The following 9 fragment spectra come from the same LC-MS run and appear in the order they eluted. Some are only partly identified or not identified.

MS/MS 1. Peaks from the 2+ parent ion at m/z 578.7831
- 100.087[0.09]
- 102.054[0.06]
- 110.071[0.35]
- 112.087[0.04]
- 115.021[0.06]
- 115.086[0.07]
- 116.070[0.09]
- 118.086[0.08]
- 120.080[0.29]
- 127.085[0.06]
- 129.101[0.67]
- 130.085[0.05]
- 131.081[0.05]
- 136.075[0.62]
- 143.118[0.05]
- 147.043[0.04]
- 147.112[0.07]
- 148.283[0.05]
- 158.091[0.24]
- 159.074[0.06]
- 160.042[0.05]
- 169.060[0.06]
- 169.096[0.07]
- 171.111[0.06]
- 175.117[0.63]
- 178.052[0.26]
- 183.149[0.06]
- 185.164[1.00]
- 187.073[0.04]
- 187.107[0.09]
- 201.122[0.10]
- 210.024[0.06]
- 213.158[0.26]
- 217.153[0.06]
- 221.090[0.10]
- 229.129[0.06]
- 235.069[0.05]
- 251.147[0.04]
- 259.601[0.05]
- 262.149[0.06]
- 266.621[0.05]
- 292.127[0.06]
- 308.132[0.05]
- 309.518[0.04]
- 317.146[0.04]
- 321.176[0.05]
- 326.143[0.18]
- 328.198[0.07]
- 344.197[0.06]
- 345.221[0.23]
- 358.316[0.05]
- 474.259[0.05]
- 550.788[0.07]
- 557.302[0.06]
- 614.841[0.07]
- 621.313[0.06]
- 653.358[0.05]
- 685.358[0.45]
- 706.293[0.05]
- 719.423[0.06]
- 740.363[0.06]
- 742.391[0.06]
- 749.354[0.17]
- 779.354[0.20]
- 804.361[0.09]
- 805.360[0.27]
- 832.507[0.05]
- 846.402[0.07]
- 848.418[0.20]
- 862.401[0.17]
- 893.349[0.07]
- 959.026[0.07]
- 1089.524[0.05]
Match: unassigned

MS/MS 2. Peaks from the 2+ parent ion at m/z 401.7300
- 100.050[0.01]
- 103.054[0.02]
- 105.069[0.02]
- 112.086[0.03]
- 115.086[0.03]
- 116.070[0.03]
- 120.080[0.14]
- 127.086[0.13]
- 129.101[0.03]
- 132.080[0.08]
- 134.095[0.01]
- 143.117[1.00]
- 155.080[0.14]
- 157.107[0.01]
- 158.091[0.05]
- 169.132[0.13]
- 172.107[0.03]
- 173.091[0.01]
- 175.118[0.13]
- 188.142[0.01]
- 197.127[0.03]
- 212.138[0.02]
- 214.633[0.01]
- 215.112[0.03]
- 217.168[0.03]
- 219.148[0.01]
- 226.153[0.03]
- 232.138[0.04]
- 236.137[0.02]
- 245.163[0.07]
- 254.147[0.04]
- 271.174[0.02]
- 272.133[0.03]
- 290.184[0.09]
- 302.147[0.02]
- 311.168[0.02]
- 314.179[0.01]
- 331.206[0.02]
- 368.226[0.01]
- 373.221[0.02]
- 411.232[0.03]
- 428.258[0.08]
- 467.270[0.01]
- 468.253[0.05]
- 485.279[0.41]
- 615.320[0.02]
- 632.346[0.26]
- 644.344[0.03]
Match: no peptide assigned

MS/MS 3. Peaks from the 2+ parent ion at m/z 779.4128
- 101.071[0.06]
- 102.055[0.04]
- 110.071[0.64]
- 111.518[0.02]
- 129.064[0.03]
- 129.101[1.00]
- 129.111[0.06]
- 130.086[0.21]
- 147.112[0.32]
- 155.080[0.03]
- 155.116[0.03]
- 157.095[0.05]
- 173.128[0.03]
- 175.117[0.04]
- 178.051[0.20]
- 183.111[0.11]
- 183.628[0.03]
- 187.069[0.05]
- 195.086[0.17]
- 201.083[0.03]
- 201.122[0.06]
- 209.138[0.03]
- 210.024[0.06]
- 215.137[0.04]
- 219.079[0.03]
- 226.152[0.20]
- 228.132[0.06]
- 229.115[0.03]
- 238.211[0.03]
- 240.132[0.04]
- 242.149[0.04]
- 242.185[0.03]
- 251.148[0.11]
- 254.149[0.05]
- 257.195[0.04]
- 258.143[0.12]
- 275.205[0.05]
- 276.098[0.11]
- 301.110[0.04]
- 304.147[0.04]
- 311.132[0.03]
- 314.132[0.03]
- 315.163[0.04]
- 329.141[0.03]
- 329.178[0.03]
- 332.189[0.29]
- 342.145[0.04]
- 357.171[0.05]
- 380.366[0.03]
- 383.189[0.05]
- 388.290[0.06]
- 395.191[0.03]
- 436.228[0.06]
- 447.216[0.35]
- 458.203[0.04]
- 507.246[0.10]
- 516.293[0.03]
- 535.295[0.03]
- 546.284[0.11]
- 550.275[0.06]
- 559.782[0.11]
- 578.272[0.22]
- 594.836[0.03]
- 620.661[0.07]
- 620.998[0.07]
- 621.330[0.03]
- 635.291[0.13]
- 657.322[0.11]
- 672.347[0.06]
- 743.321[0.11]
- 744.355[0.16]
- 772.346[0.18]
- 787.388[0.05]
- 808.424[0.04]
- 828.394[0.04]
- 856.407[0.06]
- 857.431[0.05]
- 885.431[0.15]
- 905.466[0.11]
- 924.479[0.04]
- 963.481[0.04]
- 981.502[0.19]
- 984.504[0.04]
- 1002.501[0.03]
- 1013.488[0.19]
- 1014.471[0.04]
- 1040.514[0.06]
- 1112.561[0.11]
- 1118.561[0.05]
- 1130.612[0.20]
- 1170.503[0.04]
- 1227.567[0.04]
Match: AGVEAPKTWDDLKK
Chance of being right: 90%
Alternative assignments: -
Annotation: 147.11 = y1 | 275.21 = y2 | 388.29 = y3 | 905.47 = y7 | 1130.61 = y9 | 129.06 = b2 | 228.13 = b3 | 357.17 = b4 | 129.10 = y1-H2O | 130.09 = y1-NH3 | 257.20 = y2-H2O | 787.39 = y6-NH3 | 101.07 = a2 | 329.18 = a4 | 102.06 = immonium E

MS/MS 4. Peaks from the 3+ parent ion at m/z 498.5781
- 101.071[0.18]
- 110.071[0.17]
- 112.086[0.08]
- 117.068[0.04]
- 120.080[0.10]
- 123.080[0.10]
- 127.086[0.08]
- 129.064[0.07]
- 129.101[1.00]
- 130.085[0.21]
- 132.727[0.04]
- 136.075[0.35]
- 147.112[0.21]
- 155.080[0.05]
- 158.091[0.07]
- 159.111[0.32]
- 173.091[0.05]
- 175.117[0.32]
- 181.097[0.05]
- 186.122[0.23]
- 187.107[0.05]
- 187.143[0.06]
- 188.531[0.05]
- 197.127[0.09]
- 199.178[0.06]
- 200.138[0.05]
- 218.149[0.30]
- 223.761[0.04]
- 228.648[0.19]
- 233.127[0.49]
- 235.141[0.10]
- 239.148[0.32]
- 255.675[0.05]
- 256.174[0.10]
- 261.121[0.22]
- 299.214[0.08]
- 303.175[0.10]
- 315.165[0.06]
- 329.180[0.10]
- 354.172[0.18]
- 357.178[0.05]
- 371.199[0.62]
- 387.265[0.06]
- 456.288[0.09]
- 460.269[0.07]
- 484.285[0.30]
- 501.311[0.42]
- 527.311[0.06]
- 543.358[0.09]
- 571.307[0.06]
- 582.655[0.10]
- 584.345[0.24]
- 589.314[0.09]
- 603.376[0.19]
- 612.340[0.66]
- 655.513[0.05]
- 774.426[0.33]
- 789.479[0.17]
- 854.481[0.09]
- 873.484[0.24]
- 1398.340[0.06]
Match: no confident match

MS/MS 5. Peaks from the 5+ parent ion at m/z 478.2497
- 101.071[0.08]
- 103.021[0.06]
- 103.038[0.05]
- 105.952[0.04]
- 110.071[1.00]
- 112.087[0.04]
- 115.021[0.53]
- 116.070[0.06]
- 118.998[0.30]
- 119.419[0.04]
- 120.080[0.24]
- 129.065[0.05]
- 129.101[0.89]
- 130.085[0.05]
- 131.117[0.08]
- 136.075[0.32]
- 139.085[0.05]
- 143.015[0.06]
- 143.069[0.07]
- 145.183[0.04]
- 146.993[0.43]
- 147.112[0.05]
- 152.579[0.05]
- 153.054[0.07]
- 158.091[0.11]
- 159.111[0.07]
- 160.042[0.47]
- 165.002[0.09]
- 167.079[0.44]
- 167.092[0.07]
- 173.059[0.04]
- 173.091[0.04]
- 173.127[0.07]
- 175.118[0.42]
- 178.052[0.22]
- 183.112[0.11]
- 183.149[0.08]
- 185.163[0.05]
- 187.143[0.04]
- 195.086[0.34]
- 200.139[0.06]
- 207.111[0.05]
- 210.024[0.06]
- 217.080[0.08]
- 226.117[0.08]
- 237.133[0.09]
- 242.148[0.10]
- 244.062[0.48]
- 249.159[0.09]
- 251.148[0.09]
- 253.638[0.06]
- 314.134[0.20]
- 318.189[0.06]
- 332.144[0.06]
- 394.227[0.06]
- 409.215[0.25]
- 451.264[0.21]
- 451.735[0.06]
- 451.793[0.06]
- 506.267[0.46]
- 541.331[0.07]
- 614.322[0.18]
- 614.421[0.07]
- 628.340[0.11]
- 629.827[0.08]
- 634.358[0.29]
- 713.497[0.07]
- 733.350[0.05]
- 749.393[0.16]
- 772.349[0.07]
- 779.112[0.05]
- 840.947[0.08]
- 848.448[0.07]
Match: [-17.0265]-QMVVHGHIQVNGQKVDKPSFR
Chance of being right: 90%
Alternative assignments: -
Annotation: 175.12 = y1 | 409.22 = y3 | 506.27 = y4 | 253.64 = y4++ | 634.36 = y5 | 749.39 = y6 | 848.45 = y7 | 772.35 = b7 | 158.09 = y1-NH3 | 629.83 = y11-NH3++ | 332.14 = HGH internal | 101.07 = immonium Q | 110.07 = immonium H | 112.09 = immonium R-NH3 | 120.08 = immonium F

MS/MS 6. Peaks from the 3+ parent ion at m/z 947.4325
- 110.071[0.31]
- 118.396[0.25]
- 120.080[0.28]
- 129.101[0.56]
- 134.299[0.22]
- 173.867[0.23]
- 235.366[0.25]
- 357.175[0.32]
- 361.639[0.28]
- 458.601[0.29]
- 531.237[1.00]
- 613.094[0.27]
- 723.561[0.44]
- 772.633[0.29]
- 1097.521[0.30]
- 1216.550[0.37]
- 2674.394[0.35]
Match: AAHENASFTTVSPENSFIGTFTPDDGK
Chance of being right: 60%
Alternative assignments: -
Annotation: 531.24 = y5 | 1216.55 = b12 | 129.10 = y1-H2O | 110.07 = immonium H | 120.08 = immonium F

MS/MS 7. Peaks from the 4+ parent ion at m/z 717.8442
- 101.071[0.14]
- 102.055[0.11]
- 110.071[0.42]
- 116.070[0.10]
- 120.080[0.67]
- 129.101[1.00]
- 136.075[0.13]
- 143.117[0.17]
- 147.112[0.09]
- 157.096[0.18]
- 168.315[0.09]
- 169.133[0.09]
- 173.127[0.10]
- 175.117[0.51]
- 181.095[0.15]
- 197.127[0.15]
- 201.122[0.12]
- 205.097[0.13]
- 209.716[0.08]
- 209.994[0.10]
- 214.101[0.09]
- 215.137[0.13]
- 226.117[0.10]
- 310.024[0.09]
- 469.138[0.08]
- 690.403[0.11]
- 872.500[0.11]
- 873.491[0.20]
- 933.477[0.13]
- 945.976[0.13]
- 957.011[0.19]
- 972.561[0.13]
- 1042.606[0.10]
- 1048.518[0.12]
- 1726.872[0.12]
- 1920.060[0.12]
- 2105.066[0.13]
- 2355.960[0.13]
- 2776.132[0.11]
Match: not identified

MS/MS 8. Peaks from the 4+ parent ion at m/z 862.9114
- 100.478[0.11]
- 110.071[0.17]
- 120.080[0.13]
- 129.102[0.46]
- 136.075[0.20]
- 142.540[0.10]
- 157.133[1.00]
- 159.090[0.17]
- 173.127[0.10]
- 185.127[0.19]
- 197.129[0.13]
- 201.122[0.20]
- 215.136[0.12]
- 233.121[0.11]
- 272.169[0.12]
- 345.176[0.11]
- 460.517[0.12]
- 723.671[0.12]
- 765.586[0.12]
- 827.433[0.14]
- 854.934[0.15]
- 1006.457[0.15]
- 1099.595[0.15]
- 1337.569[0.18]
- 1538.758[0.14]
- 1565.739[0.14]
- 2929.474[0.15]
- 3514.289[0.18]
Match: no reliable match

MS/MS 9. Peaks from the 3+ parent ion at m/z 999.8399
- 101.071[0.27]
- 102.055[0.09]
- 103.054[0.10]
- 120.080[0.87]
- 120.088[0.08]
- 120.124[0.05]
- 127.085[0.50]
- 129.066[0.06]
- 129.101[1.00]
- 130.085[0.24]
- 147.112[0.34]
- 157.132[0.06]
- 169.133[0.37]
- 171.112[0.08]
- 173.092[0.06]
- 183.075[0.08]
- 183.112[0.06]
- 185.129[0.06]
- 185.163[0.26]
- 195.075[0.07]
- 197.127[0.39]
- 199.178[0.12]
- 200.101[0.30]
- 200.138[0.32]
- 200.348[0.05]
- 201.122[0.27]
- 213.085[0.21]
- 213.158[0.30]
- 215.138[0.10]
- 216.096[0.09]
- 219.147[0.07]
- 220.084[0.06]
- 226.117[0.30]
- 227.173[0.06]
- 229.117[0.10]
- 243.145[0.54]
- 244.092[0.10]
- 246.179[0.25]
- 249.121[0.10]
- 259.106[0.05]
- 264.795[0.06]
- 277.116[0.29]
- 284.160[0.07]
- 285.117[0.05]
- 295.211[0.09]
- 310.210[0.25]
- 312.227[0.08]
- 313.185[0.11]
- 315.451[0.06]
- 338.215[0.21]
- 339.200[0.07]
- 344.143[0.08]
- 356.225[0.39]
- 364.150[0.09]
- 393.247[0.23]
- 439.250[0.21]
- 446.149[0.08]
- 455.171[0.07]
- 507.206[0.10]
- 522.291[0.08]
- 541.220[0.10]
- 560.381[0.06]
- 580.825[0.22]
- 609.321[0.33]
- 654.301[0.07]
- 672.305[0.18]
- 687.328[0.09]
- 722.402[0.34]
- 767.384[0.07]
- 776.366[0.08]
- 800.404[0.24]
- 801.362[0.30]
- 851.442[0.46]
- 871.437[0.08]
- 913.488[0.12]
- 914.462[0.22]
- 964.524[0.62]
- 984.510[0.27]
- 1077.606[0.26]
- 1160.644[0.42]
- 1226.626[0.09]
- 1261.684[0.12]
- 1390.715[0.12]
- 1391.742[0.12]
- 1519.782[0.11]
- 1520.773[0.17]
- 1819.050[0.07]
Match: [+42.0106]-AK[+42.0106]LSQDDLLAQFEEM[+15.9949]TLIELSEFVK
Chance of being right: 90%
Alternative assignments: -
Annotation: 147.11 = y1 | 246.18 = y2 | 393.25 = y3 | 197.13 = y3++ | 522.29 = y4 | 609.32 = y5 | 722.40 = y6 | 851.44 = y7 | 964.52 = y8 | 1077.61 = y9 | 284.16 = b2 | 129.10 = y1-H2O | 130.09 = y1-NH3 | 1160.64 = y10-H2O | 580.83 = y10-H2O++ | 1519.78 = y13-CH4SO | 313.19 = LAQ internal | 344.14 = DDL internal | 364.15 = SEF internal | 446.15 = SQDD internal | 101.07 = immonium Q | 102.06 = immonium E | 120.08 = immonium F | 1520.77 = y13-CH4SO 13C

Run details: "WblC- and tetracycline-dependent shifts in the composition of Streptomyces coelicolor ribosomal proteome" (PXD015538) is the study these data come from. This one is from Streptomyces coelicolor A3(2). Sample conditions: strain: A3(2); material: 70S ribosome fraction; genotype: wild type; treatment: untreated. Digest: trypsin. The measurements used Q Exactive as the mass spectrometer and HCD for fragmentation.